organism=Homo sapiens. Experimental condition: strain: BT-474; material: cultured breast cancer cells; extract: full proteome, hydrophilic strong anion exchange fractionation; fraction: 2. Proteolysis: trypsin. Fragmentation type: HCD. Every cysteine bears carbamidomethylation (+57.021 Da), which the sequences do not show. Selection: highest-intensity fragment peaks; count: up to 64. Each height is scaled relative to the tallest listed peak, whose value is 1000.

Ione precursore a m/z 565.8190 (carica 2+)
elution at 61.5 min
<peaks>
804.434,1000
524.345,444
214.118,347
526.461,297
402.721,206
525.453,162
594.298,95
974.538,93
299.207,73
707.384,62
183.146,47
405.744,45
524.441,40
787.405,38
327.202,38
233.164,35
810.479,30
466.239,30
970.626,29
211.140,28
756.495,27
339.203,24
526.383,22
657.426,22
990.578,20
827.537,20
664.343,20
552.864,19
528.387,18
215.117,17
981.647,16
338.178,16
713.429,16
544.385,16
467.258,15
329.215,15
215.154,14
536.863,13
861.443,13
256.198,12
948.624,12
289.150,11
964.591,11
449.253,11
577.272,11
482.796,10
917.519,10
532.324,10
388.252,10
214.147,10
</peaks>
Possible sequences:
- (+43.01)-LGLPLQQYR, 0.99
Molecular formula: C51H83N15O14 | Intensity explained: 57% | Bond coverage: 7 of 8 | Protein: Protein phosphatase Slingshot homolog 3 (SSH3, Q8TE77) | Observed mass: 1129.623 Da | Residues the ladder does not order: Y8-R9
Peak identities: 338.178: y2 | 466.239: y3 | 594.298: y4 | 707.384: y5 | 804.434: y6 | 402.721: y6++ | 917.519: y7 | 974.538: y8 | 214.118: b2 | 327.202: b3 | 577.272: y4-NH3 | 787.405: y6-NH3 | 299.207: a3 | 339.203: internal PLQ | 467.258: internal PLQQ